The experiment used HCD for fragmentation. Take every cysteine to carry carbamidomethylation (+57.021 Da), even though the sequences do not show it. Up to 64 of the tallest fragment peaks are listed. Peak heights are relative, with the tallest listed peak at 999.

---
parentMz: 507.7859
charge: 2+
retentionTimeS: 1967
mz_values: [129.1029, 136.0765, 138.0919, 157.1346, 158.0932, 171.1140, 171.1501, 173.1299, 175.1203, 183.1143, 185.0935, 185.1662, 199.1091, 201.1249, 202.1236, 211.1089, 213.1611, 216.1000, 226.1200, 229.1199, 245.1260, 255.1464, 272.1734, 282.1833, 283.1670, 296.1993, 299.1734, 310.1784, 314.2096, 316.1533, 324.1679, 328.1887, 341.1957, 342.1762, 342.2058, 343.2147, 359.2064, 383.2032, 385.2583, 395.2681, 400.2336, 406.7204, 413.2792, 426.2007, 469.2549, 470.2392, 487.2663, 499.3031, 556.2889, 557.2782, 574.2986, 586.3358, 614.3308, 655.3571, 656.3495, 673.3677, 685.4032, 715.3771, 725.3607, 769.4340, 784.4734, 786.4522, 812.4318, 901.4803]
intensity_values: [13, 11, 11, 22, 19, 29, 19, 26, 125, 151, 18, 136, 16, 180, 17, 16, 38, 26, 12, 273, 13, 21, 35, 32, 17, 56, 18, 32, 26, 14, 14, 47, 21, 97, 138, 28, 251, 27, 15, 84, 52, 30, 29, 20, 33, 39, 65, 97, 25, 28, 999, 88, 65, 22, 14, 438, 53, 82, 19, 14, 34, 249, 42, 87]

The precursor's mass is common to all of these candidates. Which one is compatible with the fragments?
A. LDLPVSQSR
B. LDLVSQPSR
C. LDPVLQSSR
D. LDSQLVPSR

The answer is B, LDLVSQPSR.

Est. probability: 0.99
Fragment ions:
y5	574.30
y6	673.37
b2	229.12
y3	359.21
y7	786.45
a2	201.12
b3	342.21
int. LV-CO	185.17
y1	175.12
y3-NH3	342.18
y8	901.48
y4	487.27
int. DLV	328.19
y4-NH3	470.24
int. LV	213.16
y4-H2O	469.25
a3	314.21
int. SQ	216.10
y5-H2O	556.29
y6-H2O	655.36
y3-H2O	341.20
y1-NH3	158.09
int. PS	185.09
b2-H2O	211.11
y2-NH3	245.13
int. QP	226.12